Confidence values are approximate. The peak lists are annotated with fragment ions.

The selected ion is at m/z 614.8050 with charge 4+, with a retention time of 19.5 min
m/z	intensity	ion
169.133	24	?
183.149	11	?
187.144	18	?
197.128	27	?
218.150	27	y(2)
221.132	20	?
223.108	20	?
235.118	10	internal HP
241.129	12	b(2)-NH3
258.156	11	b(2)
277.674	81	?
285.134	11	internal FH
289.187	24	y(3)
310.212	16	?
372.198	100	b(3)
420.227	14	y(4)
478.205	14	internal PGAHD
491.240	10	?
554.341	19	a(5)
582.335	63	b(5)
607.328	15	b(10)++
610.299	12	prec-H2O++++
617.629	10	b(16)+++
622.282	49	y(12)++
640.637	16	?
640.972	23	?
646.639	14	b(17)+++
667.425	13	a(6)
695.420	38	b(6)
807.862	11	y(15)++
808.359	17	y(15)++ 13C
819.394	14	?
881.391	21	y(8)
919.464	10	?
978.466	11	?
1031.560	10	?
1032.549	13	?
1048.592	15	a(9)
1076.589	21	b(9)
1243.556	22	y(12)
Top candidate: TRNPIIFSFHPGAHDC(+57.02)SVMAAK
Conf.: almost certain
PTMs: carbamidomethylation on C16
Mass error: +0.8 ppm
Cleavages seen: 13 of 21
Residues whose order the peaks leave open: T1-R2, P4-I5, S8-F9, P11-H14, D15-C16, A21-K22

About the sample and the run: Proteins were proteolysed with trypsin. Note that the data were acquired on Q Exactive with HCD fragmentation.